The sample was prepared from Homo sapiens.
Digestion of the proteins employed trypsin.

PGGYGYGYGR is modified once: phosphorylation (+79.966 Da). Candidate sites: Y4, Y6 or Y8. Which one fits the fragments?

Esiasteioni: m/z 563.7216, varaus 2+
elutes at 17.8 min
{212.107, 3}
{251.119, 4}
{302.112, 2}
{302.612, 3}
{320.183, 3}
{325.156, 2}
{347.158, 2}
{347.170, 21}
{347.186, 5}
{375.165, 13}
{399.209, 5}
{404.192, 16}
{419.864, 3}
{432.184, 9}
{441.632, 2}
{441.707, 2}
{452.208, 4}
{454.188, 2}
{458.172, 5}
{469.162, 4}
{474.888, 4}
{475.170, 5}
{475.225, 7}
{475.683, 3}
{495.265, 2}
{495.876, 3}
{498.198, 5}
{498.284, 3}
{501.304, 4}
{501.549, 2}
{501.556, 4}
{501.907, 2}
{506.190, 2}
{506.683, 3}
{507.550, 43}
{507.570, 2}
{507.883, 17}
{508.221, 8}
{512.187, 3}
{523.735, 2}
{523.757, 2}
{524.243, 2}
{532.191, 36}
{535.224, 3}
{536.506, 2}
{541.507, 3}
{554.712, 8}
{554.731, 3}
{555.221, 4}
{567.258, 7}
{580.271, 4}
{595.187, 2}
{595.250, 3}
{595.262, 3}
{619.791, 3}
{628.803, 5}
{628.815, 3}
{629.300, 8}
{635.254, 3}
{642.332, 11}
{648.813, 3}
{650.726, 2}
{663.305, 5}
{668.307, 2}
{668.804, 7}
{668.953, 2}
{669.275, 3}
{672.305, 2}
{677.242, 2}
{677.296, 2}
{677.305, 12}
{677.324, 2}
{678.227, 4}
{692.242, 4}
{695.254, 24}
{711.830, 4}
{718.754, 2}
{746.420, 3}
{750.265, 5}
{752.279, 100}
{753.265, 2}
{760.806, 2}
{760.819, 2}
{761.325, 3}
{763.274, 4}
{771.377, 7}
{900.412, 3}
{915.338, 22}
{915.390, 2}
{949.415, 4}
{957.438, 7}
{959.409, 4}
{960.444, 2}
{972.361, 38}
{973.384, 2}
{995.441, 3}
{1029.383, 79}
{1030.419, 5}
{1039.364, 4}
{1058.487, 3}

The residue carrying it is Y8: PGGYGYGY(+79.97)GR. Placement on Y8 fits y3 at 475.170, y4 at 532.191 and b6 at 595.250; placement on Y6 does not. Y8 fits y4 at 532.191, y5 at 695.254 and y6 at 752.279; the alternative, Y4, fails to.

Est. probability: 99%
Peak assignments: 475.170 y3; 532.191 y4; 695.254 y5; 752.279 y6; 915.338 y7; 458.172 y7++; 972.361 y8; 1029.383 y9; 375.165 b4; 432.184 b5; 595.250 b6; 678.227 y5-NH3; 506.683 y9-NH3++; 347.170 a4; 404.192 a5; 567.258 a6; 554.712 precursor-H2O++